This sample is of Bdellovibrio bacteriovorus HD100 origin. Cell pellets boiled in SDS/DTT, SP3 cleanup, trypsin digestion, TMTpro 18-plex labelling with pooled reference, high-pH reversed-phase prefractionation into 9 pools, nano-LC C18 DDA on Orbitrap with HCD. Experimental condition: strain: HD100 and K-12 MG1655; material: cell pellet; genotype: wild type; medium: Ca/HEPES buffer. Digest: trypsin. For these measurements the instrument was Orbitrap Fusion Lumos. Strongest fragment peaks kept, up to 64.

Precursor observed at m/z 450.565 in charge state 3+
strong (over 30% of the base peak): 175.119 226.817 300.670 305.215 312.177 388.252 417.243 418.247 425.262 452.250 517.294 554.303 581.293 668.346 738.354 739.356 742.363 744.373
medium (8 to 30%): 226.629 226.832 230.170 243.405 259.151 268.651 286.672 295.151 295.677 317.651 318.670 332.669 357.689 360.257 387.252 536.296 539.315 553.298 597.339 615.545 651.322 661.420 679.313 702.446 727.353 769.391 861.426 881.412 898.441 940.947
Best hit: [+304.2071]-M[+15.9949]ETNELHR
Confidence in the match: secure
Mods: a TMTpro tag on the N-terminus and oxidation on M1 | Formula: C49[13C]7H93N15[15N]2O19S | Explained intensity: 46% | Bond coverage: 7 of 7 | Source protein: Putative lactoylglutathione lyase (Bd0456, Q6MQL0) | Location: 1-8 | Organism: Bdellovibrio bacteriovorus | Observed mass: 1348.673 Da
What each peak is: y(1) at 175.119, y(4)-H2O²⁺ at 268.651, y(2)-NH3 at 295.151, tag ion at 305.215, y(2) at 312.177, y(3) at 425.262, b(1) at 452.250, b(2)-CH4SO at 517.294, y(4)-H2O at 536.296, a(2) at 553.298, y(4) at 554.303, b(2) at 581.293, y(5)-NH3 at 651.322, y(5) at 668.346, y(6) at 769.391, b(5)-CH4SO at 861.426, y(7)-NH3 at 881.412, y(7) at 898.441